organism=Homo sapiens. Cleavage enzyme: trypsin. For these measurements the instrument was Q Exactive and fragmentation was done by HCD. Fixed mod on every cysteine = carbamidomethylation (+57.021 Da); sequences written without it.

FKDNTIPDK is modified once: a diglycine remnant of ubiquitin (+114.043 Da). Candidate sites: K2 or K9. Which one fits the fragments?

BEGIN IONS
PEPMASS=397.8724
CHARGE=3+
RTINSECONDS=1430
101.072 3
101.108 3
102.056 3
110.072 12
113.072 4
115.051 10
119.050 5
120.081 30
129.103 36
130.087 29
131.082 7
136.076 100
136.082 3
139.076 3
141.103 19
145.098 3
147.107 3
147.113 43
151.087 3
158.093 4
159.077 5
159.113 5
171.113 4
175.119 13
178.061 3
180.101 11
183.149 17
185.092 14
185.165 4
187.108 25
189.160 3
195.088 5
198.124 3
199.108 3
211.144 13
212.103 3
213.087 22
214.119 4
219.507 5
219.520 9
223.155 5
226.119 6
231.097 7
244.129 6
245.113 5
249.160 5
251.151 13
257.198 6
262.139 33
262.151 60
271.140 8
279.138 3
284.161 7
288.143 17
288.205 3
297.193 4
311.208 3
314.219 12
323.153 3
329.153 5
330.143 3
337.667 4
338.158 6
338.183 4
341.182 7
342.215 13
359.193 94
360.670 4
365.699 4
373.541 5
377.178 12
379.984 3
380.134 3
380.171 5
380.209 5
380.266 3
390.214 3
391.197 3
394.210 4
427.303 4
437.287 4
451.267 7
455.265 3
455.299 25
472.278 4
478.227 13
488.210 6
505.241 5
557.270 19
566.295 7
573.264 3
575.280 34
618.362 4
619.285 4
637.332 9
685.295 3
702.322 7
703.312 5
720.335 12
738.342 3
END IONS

The site that agrees with y1 at 147.113, y2 at 262.139 and y3 at 359.193 is K2 and not K9. Site: K2. Peptide: FK[GG]DNTIPDK.

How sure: strong, 95%
Interpreted peaks: y1 = 147.113 | y2 = 262.139 | y3 = 359.193 | y3++ = 180.101 | y4 = 472.278 | b2 = 390.214 | b3 = 505.241 | b4 = 619.285 | b5 = 720.335 | b5++ = 360.670 | y1-H2O = 129.103 | y1-NH3 = 130.087 | y2-H2O = 244.129 | y2-NH3 = 245.113 | y3-H2O = 341.182 | b3-NH3 = 488.210 | b5-H2O = 702.322 | b5-NH3 = 703.312 | int K[GG]DNT = 573.264 | immonium K = 101.108 | immonium F = 120.081